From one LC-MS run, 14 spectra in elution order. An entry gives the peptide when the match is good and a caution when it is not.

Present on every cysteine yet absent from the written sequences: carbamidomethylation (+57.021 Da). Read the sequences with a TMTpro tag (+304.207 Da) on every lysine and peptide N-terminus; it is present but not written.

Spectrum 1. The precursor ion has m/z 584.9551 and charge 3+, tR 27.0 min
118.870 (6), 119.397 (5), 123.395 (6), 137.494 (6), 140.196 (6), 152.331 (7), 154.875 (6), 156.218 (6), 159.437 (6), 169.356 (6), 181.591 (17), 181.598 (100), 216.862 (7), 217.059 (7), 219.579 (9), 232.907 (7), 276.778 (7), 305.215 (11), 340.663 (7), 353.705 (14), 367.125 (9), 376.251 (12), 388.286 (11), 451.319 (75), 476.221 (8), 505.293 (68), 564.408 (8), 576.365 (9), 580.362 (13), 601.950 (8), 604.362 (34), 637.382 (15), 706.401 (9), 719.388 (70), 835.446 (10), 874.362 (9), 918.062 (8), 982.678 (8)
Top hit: AEVDTES[Phospho]GEK
Confidence: secure, 98%
Modifications: phosphorylation on S7
Matched intensity: 54%
Organism: Mus musculus
Precursor neutral mass: 1751.843 Da
Order taken from the database: T5-S7
Explained peaks:
451.319: y1
580.362: y2
637.382: y3
376.251: b1
505.293: b2
604.362: b3
719.388: b4
706.401: y4-H3PO4
353.705: y4-H3PO4^2+
835.446: y5-H3PO4
576.365: a3
305.215: whole tag

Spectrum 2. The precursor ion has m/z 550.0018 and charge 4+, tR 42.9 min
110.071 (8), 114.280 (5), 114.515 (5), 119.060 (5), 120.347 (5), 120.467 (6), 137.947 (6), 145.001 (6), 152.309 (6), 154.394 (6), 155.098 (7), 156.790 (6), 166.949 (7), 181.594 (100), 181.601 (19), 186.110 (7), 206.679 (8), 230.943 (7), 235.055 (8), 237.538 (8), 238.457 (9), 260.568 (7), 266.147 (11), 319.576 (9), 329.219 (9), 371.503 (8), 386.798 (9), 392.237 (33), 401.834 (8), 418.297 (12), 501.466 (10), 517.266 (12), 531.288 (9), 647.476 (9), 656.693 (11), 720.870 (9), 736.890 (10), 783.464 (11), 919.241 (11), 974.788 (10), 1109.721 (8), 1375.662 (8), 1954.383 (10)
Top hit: IHIDPESQDCS[Phospho]PATSR
Confidence: uncertain, 50%
Also possible: IHIDPES[Phospho]QDCSPATSR [outside chance, 5%]
Precursor neutral mass: 2195.978 Da
Explained peaks (top candidate):
531.288: y5
266.147: y5^2+
418.297: b1
783.464: b4
392.237: b4^2+
110.071: imm. H

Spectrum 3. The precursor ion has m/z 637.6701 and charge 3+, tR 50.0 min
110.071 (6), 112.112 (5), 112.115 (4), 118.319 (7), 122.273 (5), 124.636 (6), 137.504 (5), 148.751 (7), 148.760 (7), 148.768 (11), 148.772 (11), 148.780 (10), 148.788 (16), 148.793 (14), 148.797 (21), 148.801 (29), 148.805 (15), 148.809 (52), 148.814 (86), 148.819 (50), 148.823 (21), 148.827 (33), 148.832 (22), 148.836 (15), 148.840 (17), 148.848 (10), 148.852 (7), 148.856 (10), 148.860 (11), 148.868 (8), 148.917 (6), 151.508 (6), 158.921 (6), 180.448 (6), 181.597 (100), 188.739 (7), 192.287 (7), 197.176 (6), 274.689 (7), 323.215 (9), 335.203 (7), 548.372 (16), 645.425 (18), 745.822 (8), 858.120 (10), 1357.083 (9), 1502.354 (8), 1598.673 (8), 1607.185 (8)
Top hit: GAS[Phospho]PSPTFHPPK
Confidence: outside chance, 30%
Also possible: GASPS[Phospho]PTFHPPK [outside chance, 25%]; GASPSPT[Phospho]FHPPK [outside chance, 5%]
Precursor neutral mass: 1909.988 Da
Explained peaks (top candidate):
548.372: y2
274.689: y2^2+
645.425: y3
323.215: y3^2+
110.071: imm. H

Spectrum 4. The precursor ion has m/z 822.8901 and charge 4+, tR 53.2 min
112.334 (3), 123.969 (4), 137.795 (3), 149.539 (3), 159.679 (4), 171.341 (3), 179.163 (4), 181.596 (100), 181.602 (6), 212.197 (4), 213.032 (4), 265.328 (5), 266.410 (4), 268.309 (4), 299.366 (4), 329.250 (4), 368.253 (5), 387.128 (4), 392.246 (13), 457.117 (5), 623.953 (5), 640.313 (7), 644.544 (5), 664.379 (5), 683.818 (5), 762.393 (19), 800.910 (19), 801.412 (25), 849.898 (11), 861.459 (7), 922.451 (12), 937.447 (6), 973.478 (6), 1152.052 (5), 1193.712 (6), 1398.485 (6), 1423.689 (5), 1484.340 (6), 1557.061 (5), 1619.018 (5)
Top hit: SPASDVQQETGADPEVRLS[Phospho]PAEEAHQR
Confidence: probable, 90%
Modifications: phosphorylation on S19
Matched intensity: 33%
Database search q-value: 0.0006
Organism: Mus musculus
Precursor neutral mass: 3287.531 Da
Order taken from the database: P2-D5, Q7-D13, P14-S19, P20-E22, E23-R27
Explained peaks:
640.313: y5
937.447: y8
849.898: y14^2+
392.246: b1
762.393: b5
861.459: b6
800.910: y14-H3PO4^2+
922.451: y17-H3PO4^2+
801.412: y14-H3PO4^2+ iso1

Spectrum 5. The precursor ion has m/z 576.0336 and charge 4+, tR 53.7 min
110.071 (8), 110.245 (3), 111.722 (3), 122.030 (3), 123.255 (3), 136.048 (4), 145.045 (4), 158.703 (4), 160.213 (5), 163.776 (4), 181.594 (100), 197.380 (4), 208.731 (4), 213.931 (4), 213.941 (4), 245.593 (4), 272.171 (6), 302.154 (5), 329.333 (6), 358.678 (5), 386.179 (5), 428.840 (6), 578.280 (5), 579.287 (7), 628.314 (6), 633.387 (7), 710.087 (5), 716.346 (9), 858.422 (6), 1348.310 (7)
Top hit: ISQTSQVS[Phospho]IDAAHGYSPR
Confidence: favoured, 75%
Also possible: ISQTS[Phospho]QVSIDAAHGYSPR [outside chance, 10%]
Organism: Mus musculus
Precursor neutral mass: 2300.105 Da
Explained peaks (top candidate):
272.171: y2
579.287: y5
716.346: y6
358.678: y6^2+
858.422: y8
633.387: b3
578.280: y11-H3PO4^2+
110.071: imm. H

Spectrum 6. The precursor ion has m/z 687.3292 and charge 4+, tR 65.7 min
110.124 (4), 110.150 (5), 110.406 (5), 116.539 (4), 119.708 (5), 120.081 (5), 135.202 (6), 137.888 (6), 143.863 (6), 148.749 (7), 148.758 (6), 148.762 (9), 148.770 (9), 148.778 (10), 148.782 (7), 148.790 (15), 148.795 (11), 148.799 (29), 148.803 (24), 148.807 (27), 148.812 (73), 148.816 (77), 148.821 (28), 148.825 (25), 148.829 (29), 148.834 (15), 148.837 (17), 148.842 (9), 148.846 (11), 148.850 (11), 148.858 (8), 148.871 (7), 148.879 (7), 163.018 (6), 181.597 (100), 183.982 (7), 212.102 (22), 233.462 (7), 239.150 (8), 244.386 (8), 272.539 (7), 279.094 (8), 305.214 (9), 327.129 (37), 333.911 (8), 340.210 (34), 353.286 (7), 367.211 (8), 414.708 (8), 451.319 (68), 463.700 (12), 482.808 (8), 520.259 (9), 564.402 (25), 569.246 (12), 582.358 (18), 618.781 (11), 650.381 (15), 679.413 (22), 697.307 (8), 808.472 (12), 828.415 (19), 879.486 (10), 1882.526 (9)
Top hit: SHS[Phospho]TEPNVSSFPNDPSPMK
Confidence: uncertain, 55%
Also possible: SHST[Phospho]EPNVSSFPNDPSPMK [outside chance, 20%]; S[Phospho]HSTEPNVSSFPNDPSPMK [outside chance, 15%]
Organism: Mus musculus
Precursor neutral mass: 2745.288 Da
Explained peaks (top candidate):
451.319: y1
582.358: y2
679.413: y3
340.210: y3^2+
463.700: b5^2+
569.246: b7^2+
618.781: b8^2+
828.415: b5-H3PO4
414.708: b5-H3PO4^2+
520.259: b7-H3PO4^2+
327.129: internal PND
120.081: imm. F
305.214: whole tag

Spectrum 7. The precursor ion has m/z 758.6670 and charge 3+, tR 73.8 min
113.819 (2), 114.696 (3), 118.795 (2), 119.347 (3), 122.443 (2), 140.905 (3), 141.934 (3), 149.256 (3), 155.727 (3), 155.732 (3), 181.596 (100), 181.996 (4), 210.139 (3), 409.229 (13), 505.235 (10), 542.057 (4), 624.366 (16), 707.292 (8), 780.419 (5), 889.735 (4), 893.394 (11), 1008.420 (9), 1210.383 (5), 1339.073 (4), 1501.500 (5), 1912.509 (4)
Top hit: ATFSS[Phospho]MSGLDSVSDSGEGR
Confidence: uncertain, 40%
Also possible: ATFS[Phospho]SMSGLDSVSDSGEGR [outside chance, 25%]; ATFSSMS[Phospho]GLDSVSDSGEGR [outside chance, 25%]
Organism: Mus musculus
Precursor neutral mass: 2272.979 Da
Explained peaks (top candidate):
505.235: y5
707.292: y7
893.394: y9
1008.420: y10
624.366: b3
780.419: b5-H3PO4

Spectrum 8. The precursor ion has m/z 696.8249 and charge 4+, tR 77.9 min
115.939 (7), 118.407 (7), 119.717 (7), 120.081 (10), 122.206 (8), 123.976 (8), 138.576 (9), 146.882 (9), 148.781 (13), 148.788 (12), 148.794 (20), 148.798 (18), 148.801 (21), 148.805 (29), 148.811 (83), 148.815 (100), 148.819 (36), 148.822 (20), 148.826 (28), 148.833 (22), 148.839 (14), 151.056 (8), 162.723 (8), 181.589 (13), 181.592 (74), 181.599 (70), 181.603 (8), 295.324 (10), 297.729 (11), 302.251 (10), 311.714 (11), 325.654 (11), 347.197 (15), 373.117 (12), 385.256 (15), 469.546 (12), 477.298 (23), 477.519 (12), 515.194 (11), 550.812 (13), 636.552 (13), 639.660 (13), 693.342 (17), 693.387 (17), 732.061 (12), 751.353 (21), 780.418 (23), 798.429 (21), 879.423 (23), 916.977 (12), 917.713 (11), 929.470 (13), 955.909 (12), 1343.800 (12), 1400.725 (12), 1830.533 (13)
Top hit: ATFSSMSGLDSVSDSGEGRGS[Phospho]PLR
Confidence: outside chance, 25%
Also possible: ATFSSMSGLDSVS[Phospho]DSGEGRGSPLR [outside chance, 15%]; ATFSSMSGLDS[Phospho]VSDSGEGRGSPLR [outside chance, 10%]; ATFSSMSGLDSVSDS[Phospho]GEGRGSPLR [outside chance, 10%]
Precursor neutral mass: 2783.270 Da
Explained peaks (top candidate):
385.256: y3
477.298: b2
798.429: b5
929.470: b6
693.342: y14-H3PO4^2+
879.423: y18-H3PO4^2+
693.387: b4-H2O
780.418: b5-H2O
120.081: imm. F

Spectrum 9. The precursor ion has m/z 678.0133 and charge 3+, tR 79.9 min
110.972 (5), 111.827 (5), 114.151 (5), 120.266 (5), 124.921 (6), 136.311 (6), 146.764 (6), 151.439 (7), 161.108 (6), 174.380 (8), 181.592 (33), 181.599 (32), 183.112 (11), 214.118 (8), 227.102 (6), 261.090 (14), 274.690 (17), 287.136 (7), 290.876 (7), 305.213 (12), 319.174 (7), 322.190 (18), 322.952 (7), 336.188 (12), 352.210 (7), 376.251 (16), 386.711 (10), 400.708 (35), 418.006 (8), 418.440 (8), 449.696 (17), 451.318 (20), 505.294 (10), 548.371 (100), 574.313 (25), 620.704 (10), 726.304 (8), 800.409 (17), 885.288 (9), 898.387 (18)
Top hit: AES[Phospho]PEMEVNLPK
Confidence: secure, 99%
Modifications: phosphorylation on S3
Matched intensity: 41%
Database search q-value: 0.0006
Organism: Mus musculus
Precursor neutral mass: 2031.018 Da
Order taken from the database: S3-E5, M6-L10
Explained peaks:
451.318: y1
548.371: y2
274.690: y2^2+
376.251: b1
505.294: b2
898.387: b5
574.313: b3-H3PO4
800.409: b5-H3PO4
305.213: whole tag

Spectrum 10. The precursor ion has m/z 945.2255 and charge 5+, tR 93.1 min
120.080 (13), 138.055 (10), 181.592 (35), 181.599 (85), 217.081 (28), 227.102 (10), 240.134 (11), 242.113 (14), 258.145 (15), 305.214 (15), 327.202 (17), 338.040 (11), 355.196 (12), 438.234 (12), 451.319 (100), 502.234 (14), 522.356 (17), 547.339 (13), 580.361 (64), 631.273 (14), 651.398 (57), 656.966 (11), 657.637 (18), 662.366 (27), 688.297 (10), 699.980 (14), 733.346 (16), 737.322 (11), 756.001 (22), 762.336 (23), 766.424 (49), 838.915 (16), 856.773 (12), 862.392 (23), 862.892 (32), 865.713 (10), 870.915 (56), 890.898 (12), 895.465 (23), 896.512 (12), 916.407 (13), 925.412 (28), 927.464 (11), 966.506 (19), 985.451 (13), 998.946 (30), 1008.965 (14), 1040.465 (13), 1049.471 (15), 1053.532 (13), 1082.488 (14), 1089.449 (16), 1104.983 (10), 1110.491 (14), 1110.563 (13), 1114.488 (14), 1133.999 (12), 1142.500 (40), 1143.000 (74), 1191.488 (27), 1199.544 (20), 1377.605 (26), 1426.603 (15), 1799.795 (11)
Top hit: LEDQM[Oxidation]QEDREEGS[Phospho]FTEGLSEASLPSGLM[Oxidation]EGSAEDAEK
Confidence: probable, 95%
Modifications: oxidation on M5, phosphorylation on S13 and oxidation on M28
Matched intensity: 63%
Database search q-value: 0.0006
Organism: Mus musculus
Precursor neutral mass: 4721.091 Da
Order taken from the database: L1-E2, Q4-R9, S13-G17, L18-S22, P24-E29
Explained peaks:
451.319: y1
580.361: y2
651.398: y3
766.424: y4
895.465: y5
966.506: y6
1053.532: y7
1110.563: y8
870.915: y14^2+
927.464: y15^2+
547.339: b2
662.366: b3
733.346: b9^2+
862.392: b11^2+
890.898: b12^2+
1191.488: b17^2+
838.915: y14-CH4SO^2+
925.412: b13-H3PO4^2+
998.946: b14-H3PO4^2+
1049.471: b15-H3PO4^2+
1089.449: b15-H2O^2+
1142.500: b17-H3PO4^2+
217.081: internal SE
240.134: internal GLS-H2O
242.113: internal PSG
258.145: internal GLS
355.196: internal LPSG
502.234: internal PSGLM[Oxidation]
631.273: internal PSGLM[Oxidation]E
120.080: imm. F
305.214: whole tag
862.892: b11^2+ iso1
1143.000: b17-H3PO4^2+ iso1

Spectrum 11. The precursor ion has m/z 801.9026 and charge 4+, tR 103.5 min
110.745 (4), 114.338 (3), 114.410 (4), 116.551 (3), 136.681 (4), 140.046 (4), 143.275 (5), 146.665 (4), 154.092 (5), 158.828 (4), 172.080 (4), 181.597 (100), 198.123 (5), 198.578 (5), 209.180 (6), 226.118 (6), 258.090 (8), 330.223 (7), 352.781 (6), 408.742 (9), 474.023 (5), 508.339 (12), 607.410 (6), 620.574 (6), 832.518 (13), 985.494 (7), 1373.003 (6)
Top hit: SIS[Phospho]LEAVGSAGCEM[Oxidation]LPCPIPQVGK
Confidence: uncertain, 40%
Also possible: S[Phospho]ISLEAVGSAGCEM[Oxidation]LPCPIPQVGK [outside chance, 20%]
Precursor neutral mass: 3203.581 Da
Explained peaks (top candidate):
508.339: y2
607.410: y3
832.518: y5
985.494: b6

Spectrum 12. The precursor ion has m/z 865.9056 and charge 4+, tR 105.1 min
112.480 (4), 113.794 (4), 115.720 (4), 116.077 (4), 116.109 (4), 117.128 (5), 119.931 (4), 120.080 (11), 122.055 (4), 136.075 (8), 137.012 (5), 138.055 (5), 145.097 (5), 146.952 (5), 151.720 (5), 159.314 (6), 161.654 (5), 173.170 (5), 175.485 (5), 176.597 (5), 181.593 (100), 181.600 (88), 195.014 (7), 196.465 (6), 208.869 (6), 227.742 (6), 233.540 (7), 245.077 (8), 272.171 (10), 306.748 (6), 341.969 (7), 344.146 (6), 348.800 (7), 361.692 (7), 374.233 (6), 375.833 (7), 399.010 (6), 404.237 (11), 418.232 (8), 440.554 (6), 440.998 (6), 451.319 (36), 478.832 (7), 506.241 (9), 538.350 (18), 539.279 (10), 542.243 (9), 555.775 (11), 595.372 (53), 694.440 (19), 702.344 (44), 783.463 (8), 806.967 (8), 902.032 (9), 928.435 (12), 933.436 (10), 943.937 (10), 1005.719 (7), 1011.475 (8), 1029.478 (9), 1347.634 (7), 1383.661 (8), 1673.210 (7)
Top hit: M[Oxidation]SYPET[Phospho]VDEILDVSEDEGDELVGSK
Confidence: favoured, 70%
Also possible: M[Oxidation]SYPETVDEILDVS[Phospho]EDEGDELVGSK [outside chance, 15%]
Organism: Mus musculus
Precursor neutral mass: 3459.593 Da
Explained peaks (top candidate):
451.319: y1
538.350: y2
595.372: y3
694.440: y4
539.279: b2
702.344: b3
928.435: b5
1011.475: b6-H3PO4
344.146: internal VDE
136.075: imm. Y

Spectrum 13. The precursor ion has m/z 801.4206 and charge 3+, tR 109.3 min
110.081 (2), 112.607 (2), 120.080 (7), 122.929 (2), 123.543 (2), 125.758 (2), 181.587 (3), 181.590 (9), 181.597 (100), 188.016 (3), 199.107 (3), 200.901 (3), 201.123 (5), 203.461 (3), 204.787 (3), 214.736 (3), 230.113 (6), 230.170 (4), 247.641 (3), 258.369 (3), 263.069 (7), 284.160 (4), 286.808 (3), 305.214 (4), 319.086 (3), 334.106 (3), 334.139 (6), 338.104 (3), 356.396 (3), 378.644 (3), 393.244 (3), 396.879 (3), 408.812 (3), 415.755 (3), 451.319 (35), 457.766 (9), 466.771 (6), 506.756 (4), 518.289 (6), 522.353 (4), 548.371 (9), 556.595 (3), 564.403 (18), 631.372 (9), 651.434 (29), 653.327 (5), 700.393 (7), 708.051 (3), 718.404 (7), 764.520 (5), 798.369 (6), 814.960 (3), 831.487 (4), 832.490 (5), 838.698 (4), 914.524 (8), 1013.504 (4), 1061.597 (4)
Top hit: SGS[Phospho]LSLTQFADM[Oxidation]ISLK
Confidence: favoured, 75%
Also possible: S[Phospho]GSLSLTQFADM[Oxidation]ISLK [outside chance, 20%]
Organism: Mus musculus
Precursor neutral mass: 2401.240 Da
Explained peaks (top candidate):
451.319: y1
564.403: y2
651.434: y3
764.520: y4
518.289: b3-H3PO4
631.372: b4-H3PO4
718.404: b5-H3PO4
798.369: b5-H2O
831.487: b6-H3PO4
334.106: internal ADM[Oxidation]
334.139: internal FAD
120.080: imm. F
305.214: whole tag

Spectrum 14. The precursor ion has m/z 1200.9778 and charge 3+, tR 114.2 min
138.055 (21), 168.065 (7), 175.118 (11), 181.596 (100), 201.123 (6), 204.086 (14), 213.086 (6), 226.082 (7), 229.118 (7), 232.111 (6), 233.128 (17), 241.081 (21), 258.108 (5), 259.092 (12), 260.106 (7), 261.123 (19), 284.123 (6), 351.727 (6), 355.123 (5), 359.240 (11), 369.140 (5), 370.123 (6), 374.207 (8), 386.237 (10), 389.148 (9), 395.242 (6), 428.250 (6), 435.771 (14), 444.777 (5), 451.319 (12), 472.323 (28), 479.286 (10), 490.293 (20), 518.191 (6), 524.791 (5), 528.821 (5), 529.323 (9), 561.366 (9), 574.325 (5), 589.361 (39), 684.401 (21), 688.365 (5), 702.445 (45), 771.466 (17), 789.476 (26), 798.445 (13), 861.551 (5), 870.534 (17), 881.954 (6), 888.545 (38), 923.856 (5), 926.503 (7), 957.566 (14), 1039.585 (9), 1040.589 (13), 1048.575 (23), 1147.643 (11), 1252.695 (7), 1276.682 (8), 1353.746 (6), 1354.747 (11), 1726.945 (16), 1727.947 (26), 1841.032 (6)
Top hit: GQVLSVCVEEENIIPYITNVLQNPDLALR
Confidence: secure, 99%
Modifications: only the fixed ones
Matched intensity: 63%
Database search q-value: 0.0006
Precursor neutral mass: 3599.912 Da
Order taken from the database: G1-Q2, E10-I14, P15-I17, N19-V20, P24-D25, A27-L28
Explained peaks:
175.118: y1
359.240: y3
472.323: y4
684.401: y6
798.445: y7
926.503: y8
1039.585: y9
1252.695: y11
1353.746: y12
1726.945: y15
490.293: b2
589.361: b3
702.445: b4
789.476: b5
888.545: b6
1048.575: b7
1147.643: b8
1276.682: b9
771.466: b5-H2O
870.534: b6-H2O
561.366: a3
201.123: internal LS
213.086: internal PD
229.118: internal VE
232.111: internal VC-CO
233.128: internal PY-CO
241.081: internal EE-H2O
259.092: internal EE
260.106: internal VC
261.123: internal PY
374.207: internal IPY
389.148: internal CVE
428.250: internal QVLS
518.191: internal CVEE
688.365: internal PYITNV
1727.947: y15 iso1

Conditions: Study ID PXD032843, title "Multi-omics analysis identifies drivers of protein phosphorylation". Derived from Mus musculus. Recorded for this sample: strain: Collaborative Cross strains (mixed in multiplex); material: heart; treatment: fasted 6 hours; extract: Fe-NTA phosphopeptide enrichment; multiplexed samples: male and female mice of 58 Collaborative Cross strains plus pooled reference. Enzymatic digestion was performed using trypsin. Peptides were fragmented with HCD.